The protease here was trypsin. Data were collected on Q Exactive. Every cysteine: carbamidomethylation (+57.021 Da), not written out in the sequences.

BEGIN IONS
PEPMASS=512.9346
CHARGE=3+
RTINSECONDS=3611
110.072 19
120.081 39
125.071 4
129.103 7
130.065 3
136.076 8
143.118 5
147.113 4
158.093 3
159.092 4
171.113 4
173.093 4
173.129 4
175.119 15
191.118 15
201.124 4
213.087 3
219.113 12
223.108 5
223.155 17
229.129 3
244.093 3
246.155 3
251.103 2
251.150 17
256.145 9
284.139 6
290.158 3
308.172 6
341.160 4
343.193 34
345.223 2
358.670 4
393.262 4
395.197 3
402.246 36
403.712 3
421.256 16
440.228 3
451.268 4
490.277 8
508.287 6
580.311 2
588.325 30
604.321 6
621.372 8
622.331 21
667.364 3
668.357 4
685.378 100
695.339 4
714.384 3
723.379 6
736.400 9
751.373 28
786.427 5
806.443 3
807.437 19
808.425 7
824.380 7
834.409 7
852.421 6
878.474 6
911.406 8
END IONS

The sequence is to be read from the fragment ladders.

The neutral mass calculated from the precursor m/z 512.9346 and charge 3+ is 1535.782 Da.

The y series goes from the C-terminus, and its starting value is water plus a proton (19.018):
y1 175.119: +156.101 = R
y2 246.155: +71.036 = A
y3 345.223: +99.068 = V
y4 402.246: +57.023 = G
y5 588.325: +186.079 = W
y6 685.378: +97.053 = P
y7 786.427: +101.049 = T
From the final y ion to the whole peptide (MH+): 750.36 = a gap, not read here

The b series is read from the N-terminus and starts from a proton (1.007):
b2 251.150: +250.143 = maybe H + L/I; order not shown
b3 308.172: +57.022 = G
b4 421.256: +113.084 = L/I
b5 508.287: +87.031 = S
b6 622.331: +114.044 = N
b7 751.373: +129.042 = E
b8 852.421: +101.048 = T

Partial sequence: [250.143]GLSNETPWGVAR. L stands for leucine or isoleucine, which have the same mass.

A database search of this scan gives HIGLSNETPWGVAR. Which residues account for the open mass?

- HI: calculated 250.143, observed 250.143
Total: 1535.784 Da calculated, 1535.782 Da from the precursor.

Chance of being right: 99%
Ion assignments:
| m/z | ion |
|---|---|
| 175.12 | y1 |
| 246.16 | y2 |
| 345.22 | y3 |
| 402.25 | y4 |
| 588.33 | y5 |
| 685.38 | y6 |
| 343.19 | y6²⁺ |
| 786.43 | y7 |
| 251.15 | b2 |
| 308.17 | b3 |
| 421.26 | b4 |
| 508.29 | b5 |
| 622.33 | b6 |
| 751.37 | b7 |
| 852.42 | b8 |
| 158.09 | y1-NH3 |
| 229.13 | y2-NH3 |
| 668.36 | y6-NH3 |
| 290.16 | b3-H2O |
| 490.28 | b5-H2O |
| 604.32 | b6-H2O |
| 834.41 | b8-H2O |
| 223.16 | a2 |
| 393.26 | a4 |
| 723.38 | a7 |
| 143.12 | IG-CO internal |
| 171.11 | IG internal |
| 173.13 | LS-CO internal |
| 201.12 | LS internal |
| 244.09 | NE internal |
| 256.15 | PW-CO internal |
| 284.14 | PW internal |
| 341.16 | PWG internal |
| 440.23 | PWGV internal |
| 110.07 | Imm-H |
| 159.09 | Imm-W |